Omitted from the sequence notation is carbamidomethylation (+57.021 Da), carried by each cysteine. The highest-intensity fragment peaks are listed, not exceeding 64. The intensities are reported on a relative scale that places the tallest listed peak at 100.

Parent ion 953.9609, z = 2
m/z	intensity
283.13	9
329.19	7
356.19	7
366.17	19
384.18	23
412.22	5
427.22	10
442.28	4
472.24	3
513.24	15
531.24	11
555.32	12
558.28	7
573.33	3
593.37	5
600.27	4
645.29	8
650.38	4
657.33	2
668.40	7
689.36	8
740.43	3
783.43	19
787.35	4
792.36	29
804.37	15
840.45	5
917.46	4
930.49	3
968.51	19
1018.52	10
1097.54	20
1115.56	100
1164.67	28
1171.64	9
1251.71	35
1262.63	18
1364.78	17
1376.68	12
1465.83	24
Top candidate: unidentified
Measured neutral mass: 1905.907 Da

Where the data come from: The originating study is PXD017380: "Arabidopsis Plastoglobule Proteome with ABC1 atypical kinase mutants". Origin (species): Arabidopsis thaliana. Protease: trypsin. Instrument of acquisition: Q Exactive.